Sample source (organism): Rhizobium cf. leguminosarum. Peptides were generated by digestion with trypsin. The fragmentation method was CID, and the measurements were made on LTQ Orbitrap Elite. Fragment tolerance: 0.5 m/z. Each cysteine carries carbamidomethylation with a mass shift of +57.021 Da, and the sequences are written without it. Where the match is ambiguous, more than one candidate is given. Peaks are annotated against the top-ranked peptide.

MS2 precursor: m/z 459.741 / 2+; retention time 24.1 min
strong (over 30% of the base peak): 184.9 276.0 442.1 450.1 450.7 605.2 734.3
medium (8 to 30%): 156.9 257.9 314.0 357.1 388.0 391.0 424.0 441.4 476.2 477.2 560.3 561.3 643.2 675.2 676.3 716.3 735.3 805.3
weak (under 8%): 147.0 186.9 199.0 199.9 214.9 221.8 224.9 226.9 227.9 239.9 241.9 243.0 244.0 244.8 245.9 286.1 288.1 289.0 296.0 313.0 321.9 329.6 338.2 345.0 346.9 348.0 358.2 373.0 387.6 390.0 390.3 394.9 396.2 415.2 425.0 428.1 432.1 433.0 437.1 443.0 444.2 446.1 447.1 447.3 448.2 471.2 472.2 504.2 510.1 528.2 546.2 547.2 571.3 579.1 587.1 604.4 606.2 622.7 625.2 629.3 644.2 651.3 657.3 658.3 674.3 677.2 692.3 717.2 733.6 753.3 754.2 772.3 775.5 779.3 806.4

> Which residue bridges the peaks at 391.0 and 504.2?
That is a gap of 113.2, so it matches leucine or isoleucine (L/I) (residue mass 113.1).

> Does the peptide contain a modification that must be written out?
No.

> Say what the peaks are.
147.0 → y(1) +K
276.0 → y(2) +E
391.0 → y(3) +D
504.2 → y(4) +L
605.2 → y(5) +T
734.3 → y(6) +E
805.3 → y(7) +A
184.9 → b(2) +LA
314.0 → b(3) +E
415.2 → b(4) +T
528.2 → b(5) +L
643.2 → b(6) +D
772.3 → b(7) +E
373.0 → y(3)-18
716.3 → y(6)-18
296.0 → b(3)-18
510.1 → b(5)-18
625.2 → b(6)-18
156.9 → a(2)
286.1 → a(3)
450.7 → precursor-18^2
606.2 → y(5) isotope
644.2 → b(6) isotope
735.3 → y(6) isotope
806.4 → y(7) isotope

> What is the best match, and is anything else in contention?
LAETLDEK
Conf.: 99%
Could also be: none close

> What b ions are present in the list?
b2, b3, b4, b5, b6 and b7.

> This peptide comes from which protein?
Apolipoprotein A1/A4/E domain-containing protein (A4A59_27465, A0A154IEI9, Rhizobium leguminosarum), residues 839 to 846; the same sequence is also encoded elsewhere (other genes: 22).

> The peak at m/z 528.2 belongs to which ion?
You are looking at b(5) at m/z 528.2, which corresponds to the first 5 residues (LAETL), charge 1+.